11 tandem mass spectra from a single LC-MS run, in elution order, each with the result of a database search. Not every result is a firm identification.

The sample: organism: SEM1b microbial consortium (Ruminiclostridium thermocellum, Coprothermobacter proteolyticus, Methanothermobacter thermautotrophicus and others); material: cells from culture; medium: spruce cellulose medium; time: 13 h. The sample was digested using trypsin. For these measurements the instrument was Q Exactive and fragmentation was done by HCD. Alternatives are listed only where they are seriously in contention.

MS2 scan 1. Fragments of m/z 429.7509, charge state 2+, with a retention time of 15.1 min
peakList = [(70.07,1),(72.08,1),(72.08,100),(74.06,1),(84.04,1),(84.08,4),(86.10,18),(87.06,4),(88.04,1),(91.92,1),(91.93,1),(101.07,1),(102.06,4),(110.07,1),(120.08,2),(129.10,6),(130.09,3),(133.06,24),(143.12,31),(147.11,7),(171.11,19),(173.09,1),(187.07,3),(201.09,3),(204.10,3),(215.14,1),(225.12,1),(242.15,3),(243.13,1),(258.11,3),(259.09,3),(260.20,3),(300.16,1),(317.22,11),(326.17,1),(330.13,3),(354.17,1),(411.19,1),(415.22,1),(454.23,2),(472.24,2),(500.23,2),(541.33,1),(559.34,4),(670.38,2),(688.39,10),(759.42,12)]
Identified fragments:
72.08  immonium V
84.04  immonium E-H2O
84.08  immonium K-NH3
86.10  immonium L/I
102.06  immonium E
129.10  y1-H2O+
130.09  y1-NH3+
143.12  a2+
147.11  y1+
171.11  b2+
173.09  internal-AE-CO
201.09  internal-AE
215.14  internal-EI-CO
225.12  internal-EI-H2O
243.13  internal-EI
259.09  internal-EE
260.20  y2+
300.16  b3+
317.22  y3+
330.13  internal-AEE
411.19  b4-H2O+
541.33  y5-H2O+
559.34  y5+
670.38  y6-H2O+
688.39  y6+
759.42  y7+
First choice: VAEEIGLK 0.85
Theoretical neutral mass: 857.4858 Da
Precursor error: +1.6 ppm
Share of listed intensity explained: 81%
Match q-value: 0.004

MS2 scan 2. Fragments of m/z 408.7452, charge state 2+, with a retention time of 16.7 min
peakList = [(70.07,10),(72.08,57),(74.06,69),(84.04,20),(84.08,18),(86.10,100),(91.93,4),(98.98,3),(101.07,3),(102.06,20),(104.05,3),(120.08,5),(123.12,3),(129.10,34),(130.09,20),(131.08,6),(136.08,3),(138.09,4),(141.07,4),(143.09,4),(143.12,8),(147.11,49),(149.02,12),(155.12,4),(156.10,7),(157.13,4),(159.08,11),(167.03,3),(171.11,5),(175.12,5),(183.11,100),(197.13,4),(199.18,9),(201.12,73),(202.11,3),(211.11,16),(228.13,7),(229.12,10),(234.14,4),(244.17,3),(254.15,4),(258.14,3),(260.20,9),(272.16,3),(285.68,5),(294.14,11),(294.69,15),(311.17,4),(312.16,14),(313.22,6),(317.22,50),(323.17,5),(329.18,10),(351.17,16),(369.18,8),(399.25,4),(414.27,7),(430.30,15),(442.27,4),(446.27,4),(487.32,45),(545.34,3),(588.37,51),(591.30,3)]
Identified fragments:
72.08  immonium V
74.06  immonium T
84.04  immonium E-H2O
84.08  immonium K-NH3
86.10  immonium L/I
102.06  a1+
129.10  y1-H2O+
130.09  y1-NH3+
131.08  internal-TG-CO
141.07  internal-TG-H2O
143.12  internal-GL-CO
147.11  y1+
159.08  internal-TG
171.11  internal-GL
201.12  a2+
211.11  b2-H2O+
228.13  internal-GLG
229.12  b2+
244.17  y5++
254.15  internal-TGL-H2O
258.14  internal-VTG
260.20  y2+
272.16  internal-TGL
285.68  y6-H2O++
294.69  y6++
312.16  b3-H2O+
317.22  y3+
329.18  internal-TGLG
369.18  b4-H2O+
430.30  y4+
487.32  y5+
588.37  y6+
First choice: EVTGLGLK 0.95
Theoretical neutral mass: 815.4753 Da
Precursor error: +0.7 ppm
Share of listed intensity explained: 74%
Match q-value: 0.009

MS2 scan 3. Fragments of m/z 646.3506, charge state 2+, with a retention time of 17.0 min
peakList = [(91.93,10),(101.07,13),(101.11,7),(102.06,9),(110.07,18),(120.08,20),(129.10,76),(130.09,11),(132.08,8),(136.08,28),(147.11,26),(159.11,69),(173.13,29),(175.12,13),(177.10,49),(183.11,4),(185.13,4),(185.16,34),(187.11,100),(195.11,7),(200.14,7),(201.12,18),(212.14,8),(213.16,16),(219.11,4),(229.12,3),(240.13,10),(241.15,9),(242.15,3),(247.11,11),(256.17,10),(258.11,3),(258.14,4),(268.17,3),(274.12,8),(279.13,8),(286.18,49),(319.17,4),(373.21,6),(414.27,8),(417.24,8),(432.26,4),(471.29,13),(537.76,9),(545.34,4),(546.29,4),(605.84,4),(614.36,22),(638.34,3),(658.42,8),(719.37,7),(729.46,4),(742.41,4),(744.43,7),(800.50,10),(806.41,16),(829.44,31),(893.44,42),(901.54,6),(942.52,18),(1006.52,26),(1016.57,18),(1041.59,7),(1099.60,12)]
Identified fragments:
101.11  immonium K
129.10  y1-H2O+
130.09  y1-NH3+
147.11  y1+
159.11  a2+
187.11  b2+
268.17  b3-H2O+
286.18  b3+
414.27  y4+
471.29  y5+
719.37  y7+
742.41  y8-CH4SO+
806.41  y8+
829.44  y9-CH4SO+
893.44  y9+
942.52  y10-CH4SO+
1006.52  y10+
1041.59  y11-CH4SO+
First choice: SVVLSSTM[Oxidation]GPGIK 0.98
Theoretical neutral mass: 1290.6853 Da
Precursor error: +1.0 ppm
Share of listed intensity explained: 51%
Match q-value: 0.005

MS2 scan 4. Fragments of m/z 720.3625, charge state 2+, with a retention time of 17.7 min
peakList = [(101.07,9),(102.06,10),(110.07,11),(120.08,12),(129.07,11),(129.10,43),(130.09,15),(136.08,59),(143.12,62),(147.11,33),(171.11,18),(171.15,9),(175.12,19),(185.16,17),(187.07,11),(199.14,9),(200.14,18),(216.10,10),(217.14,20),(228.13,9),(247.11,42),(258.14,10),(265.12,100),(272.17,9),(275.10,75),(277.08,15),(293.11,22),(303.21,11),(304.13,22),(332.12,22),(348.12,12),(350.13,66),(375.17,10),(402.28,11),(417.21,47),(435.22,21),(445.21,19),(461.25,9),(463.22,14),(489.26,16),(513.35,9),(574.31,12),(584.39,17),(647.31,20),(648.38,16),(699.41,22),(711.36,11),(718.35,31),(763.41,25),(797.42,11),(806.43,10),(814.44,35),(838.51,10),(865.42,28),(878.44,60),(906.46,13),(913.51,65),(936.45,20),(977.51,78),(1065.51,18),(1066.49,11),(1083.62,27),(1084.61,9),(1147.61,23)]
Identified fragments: -
First choice: not identified

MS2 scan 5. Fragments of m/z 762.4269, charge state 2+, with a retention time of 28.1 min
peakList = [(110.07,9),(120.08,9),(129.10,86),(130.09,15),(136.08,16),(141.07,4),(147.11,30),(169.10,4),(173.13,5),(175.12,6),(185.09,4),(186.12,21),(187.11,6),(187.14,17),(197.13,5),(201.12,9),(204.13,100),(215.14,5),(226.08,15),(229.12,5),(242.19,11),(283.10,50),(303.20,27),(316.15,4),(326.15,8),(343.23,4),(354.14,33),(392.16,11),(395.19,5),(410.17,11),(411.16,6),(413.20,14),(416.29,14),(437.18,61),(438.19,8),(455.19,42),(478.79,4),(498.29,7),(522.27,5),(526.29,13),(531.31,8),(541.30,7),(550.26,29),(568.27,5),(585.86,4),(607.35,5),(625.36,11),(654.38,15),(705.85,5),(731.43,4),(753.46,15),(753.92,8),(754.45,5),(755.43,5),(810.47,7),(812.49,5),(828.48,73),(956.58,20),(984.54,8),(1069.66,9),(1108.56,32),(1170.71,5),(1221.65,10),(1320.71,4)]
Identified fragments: -
First choice: no reliable match

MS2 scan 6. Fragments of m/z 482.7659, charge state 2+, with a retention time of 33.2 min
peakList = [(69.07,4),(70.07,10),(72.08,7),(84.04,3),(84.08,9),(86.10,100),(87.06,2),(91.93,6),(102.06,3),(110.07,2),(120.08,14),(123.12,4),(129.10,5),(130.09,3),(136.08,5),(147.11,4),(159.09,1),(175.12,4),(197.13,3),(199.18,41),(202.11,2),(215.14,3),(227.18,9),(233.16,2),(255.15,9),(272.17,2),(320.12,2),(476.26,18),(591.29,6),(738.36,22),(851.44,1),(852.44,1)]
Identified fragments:
70.07  immonium P
86.10  immonium L/I
120.08  immonium F
175.12  y1+
199.18  a2+
227.18  b2+
255.15  y2-NH3+
272.17  y2+
320.12  internal-FDG
476.26  y4+
591.29  y5+
738.36  y6+
851.44  y7+
852.44  y7+ iso1
First choice: IIFDGFPR 0.95
Theoretical neutral mass: 963.5178 Da
Precursor error: -0.6 ppm
Share of listed intensity explained: 78%
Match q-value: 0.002

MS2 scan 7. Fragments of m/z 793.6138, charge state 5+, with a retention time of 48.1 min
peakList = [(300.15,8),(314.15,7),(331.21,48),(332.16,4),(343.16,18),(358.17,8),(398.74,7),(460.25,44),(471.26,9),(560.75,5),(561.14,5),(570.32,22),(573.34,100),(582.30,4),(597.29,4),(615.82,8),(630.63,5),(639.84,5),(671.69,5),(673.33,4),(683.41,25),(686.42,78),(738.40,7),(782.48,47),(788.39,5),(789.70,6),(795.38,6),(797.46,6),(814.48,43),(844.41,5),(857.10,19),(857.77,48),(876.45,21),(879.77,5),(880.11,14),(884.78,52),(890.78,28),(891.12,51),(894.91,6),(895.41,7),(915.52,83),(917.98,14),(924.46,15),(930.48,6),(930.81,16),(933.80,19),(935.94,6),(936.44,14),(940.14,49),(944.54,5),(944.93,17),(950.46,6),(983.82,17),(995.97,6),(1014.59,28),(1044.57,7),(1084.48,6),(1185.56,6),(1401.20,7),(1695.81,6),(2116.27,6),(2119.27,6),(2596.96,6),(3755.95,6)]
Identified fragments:
300.15  internal-LEG
331.21  y3+
343.16  internal-NDI
358.17  b3+
398.74  y7-H2O++
460.25  y4+
471.26  b4+
570.32  b5+
573.34  y5+
683.41  b6+
686.42  y6+
782.48  b7+
797.46  y7-NH3+
814.48  y7+
915.52  y8+
1014.59  y9+
First choice: KNDIVLVPIGC[Carbamidomethyl]TENHGLHANSGLDTFM[Oxidation]VTQILEGVR 0.90
Theoretical neutral mass: 3962.9983 Da
Precursor error: +8.7 ppm
Share of listed intensity explained: 49%
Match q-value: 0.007

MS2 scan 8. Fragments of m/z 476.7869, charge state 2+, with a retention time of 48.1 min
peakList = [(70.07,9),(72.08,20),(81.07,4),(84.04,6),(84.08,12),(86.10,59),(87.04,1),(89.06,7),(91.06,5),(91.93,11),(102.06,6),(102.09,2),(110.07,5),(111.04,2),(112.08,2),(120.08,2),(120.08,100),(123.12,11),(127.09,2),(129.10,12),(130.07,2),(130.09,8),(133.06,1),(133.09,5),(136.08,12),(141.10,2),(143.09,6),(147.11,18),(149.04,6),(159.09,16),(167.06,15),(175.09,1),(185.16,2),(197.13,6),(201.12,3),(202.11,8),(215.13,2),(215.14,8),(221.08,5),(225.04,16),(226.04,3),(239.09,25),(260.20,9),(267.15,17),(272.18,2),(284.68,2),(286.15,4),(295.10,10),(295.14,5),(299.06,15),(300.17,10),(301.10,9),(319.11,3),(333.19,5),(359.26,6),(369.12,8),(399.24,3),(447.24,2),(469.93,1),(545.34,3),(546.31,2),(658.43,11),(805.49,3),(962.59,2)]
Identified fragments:
72.08  immonium V
84.08  immonium K-NH3
86.10  immonium L/I
120.08  immonium F
129.10  y1-H2O+
130.09  y1-NH3+
147.11  y1+
159.09  immonium W
260.20  y2+
267.15  a2+
272.18  internal-LW-CO
286.15  internal-WV
295.14  b2+
300.17  internal-LW
359.26  y3+
399.24  internal-LWV
447.24  internal-FLW
545.34  y4+
546.31  internal-FLWV
658.43  y5+
805.49  y6+
First choice: FFLWVIK 0.95
Theoretical neutral mass: 951.5582 Da
Precursor error: +1.1 ppm
Share of listed intensity explained: 56%
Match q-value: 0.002

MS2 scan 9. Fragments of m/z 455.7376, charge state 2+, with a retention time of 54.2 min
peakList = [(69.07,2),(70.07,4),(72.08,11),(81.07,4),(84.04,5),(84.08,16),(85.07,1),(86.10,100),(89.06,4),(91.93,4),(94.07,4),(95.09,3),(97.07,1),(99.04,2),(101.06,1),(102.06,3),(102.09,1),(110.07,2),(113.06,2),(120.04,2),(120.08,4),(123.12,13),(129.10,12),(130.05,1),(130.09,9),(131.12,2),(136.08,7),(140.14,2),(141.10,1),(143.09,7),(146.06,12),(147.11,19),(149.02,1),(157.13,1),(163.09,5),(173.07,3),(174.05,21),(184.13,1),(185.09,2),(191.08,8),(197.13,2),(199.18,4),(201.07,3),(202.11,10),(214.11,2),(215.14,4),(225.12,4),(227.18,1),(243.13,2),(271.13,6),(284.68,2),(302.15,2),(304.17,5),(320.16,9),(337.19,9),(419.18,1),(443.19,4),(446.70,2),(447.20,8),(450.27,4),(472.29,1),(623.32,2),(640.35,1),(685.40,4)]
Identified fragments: -
First choice: not identified

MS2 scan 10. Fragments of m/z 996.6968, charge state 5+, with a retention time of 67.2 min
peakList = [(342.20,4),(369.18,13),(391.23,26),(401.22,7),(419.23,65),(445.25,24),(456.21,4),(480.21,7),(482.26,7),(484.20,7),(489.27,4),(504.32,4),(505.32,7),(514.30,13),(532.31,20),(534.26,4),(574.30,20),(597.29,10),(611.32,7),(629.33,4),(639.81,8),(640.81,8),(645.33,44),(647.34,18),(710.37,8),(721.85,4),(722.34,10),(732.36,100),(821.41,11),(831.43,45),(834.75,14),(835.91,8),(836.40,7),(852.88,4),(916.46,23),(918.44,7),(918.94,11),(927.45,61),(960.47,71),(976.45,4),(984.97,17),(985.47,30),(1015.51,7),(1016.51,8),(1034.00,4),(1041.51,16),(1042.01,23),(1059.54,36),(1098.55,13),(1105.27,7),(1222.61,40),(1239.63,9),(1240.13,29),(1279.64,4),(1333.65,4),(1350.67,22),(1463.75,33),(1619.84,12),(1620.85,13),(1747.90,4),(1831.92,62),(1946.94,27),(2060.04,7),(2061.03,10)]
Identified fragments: -
First choice: not identified

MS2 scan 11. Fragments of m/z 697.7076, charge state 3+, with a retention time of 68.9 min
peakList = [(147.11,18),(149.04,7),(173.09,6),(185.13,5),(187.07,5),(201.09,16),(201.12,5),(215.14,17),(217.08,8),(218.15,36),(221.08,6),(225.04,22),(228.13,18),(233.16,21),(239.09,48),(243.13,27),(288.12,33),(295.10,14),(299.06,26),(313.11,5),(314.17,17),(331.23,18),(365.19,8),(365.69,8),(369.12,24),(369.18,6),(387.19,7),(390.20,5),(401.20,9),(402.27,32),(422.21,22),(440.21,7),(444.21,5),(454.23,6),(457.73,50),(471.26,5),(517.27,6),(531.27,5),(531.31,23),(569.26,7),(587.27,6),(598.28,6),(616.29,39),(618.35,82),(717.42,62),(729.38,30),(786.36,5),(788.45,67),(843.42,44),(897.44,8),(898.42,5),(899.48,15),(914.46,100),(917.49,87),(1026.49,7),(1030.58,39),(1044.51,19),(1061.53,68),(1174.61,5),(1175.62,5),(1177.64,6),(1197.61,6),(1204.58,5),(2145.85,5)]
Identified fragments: -
First choice: none found